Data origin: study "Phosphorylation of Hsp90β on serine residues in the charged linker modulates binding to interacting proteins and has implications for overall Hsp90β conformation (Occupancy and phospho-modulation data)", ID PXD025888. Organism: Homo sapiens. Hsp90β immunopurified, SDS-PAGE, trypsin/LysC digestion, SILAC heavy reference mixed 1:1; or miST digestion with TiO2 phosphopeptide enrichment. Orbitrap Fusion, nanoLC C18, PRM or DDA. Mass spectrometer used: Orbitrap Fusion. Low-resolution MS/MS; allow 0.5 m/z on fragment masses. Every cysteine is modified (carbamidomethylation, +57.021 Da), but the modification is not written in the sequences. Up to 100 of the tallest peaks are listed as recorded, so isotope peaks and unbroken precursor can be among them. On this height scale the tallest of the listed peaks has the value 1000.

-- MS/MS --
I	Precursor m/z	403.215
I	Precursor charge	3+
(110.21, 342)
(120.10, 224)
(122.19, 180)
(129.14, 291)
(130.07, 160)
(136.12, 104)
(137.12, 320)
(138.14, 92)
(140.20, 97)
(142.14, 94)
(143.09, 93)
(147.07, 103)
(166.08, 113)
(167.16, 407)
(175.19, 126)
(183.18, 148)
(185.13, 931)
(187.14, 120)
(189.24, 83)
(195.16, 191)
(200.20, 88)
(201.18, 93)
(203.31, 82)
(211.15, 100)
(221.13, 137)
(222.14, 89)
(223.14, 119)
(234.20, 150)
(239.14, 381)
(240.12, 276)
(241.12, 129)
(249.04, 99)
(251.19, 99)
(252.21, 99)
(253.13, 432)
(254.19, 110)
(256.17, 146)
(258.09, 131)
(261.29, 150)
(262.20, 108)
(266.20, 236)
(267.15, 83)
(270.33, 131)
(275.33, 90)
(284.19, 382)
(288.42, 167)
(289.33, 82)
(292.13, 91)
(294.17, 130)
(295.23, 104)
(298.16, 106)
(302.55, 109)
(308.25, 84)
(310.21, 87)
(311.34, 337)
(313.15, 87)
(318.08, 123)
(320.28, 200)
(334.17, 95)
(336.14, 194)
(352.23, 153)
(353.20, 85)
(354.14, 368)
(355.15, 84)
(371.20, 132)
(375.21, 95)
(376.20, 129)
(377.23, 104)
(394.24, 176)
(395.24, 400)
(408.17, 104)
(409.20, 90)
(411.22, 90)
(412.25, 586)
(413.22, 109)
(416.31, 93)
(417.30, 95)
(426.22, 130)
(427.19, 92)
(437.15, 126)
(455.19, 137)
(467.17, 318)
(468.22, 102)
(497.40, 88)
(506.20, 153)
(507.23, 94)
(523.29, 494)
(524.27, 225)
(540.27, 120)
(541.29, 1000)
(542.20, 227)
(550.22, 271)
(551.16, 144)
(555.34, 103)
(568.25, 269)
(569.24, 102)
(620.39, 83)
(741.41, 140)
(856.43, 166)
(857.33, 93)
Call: LTHDTVEQVR[Label:13C(6)15N(4)]
Assignment confidence: 0.99
Monoisotopic mass: 1206.6232 Da
Explained intensity: 40%
Cleavages seen: 8 of 9
Order not shown by the fragments: L1-T2
Peaks accounted for: 185.13: y1+ | 284.19: y2+ | 412.25: y3+ | 541.29: y4+ | 741.41: y6+ | 371.20: y6++ | 856.43: y7+ | 497.40: y8++ | 352.23: b3+ | 467.17: b4+ | 568.25: b5+ | 167.16: y1-H2O+ | 266.20: y2-H2O+ | 394.24: y3-H2O+ | 395.24: y3-NH3+ | 523.29: y4-H2O+ | 187.14: a2+ | 334.17: b6++ or b3-H2O+ | 110.21: H immonium | 413.22: y3+ M+1 | 468.22: b4+ M+1 | 542.20: y4+ M+1 | 569.24: b5+ M+1 | 857.33: y7+ M+1